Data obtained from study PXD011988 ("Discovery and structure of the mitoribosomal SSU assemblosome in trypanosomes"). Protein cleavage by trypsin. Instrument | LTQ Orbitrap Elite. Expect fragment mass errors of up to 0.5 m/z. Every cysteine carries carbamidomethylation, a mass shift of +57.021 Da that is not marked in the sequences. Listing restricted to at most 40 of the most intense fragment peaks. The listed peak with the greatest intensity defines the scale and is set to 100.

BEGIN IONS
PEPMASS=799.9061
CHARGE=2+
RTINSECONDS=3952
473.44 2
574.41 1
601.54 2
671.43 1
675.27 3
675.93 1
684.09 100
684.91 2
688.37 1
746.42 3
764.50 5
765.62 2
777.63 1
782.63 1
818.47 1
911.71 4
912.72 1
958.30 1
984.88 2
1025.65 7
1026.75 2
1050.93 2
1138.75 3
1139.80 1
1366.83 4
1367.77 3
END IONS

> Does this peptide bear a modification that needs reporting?
No modification to report.

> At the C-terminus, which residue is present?
Residue: lysine (K).

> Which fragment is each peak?
473.44 is y4, 601.54 is y5 +Q, 764.50 is y6 +Y, 911.71 is y7 +F, 1025.65 is y8 +N, 1138.75 is y9 +L, 1366.83 is y11 +PM, 684.09 is y11(2+), 574.41 is b5, 671.43 is b6-17, 818.47 is b7-17, 765.62 is y6 13C, 912.72 is y7 13C, 1026.75 is y8 13C, 1139.80 is y9 13C, 1367.77 is y11 13C

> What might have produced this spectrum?
TMPMLNFYQNVLK
ID confidence: near certain
Could also be: none in contention

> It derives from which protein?
Uncharacterized protein (Tb08.5H5.480, Q57UJ2), residues 1606 to 1618.

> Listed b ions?
b5.

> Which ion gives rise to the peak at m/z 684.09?
The m/z 684.09 peak is y11(2+), meaning the last 11 residues (PMLNFYQNVLK), charge 2+.